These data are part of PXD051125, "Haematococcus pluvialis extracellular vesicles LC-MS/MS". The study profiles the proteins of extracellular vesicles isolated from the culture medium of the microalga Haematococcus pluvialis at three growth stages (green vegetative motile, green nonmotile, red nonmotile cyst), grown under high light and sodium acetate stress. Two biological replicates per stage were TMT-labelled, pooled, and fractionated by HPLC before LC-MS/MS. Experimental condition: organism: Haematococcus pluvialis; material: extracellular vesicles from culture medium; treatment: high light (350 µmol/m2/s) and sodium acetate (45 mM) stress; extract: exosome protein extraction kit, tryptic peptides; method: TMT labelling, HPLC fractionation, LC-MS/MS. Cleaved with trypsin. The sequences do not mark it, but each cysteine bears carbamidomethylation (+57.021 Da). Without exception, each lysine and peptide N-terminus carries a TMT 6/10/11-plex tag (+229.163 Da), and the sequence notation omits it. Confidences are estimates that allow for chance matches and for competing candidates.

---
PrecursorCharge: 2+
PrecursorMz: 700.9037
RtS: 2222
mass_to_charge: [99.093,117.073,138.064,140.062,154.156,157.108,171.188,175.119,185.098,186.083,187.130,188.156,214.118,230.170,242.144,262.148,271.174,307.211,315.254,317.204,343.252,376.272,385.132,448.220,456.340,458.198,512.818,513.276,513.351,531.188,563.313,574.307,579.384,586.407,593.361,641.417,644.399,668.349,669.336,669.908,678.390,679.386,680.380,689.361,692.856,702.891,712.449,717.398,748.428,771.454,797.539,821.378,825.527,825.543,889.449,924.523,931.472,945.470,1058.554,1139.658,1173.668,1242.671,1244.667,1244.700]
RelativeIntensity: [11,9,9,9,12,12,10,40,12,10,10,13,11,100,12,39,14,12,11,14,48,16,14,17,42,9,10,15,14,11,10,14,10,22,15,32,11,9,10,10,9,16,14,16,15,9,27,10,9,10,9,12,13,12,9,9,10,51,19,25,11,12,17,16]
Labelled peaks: 175.119 y1, 262.148 y2, 448.220 y4, 689.361 y6, 945.470 y9, 1058.554 y10, 343.252 b1, 456.340 b2, 513.351 b3, 641.417 b4, 712.449 b5, 825.543 b6, 1139.658 b9, 157.108 y1-18, 315.254 a1, 797.539 a6, 230.170 cleaved tag
Assignment: LLGQALQADSR 99%
Modified residues: only the fixed ones
Error: -4.1 ppm
Explained intensity: 48%
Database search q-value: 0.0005
From protein: Uncharacterized protein (HaLaN_28654, A0A6A0AAZ2)
Residues: 14-24
Order not shown by the fragments: A8-D9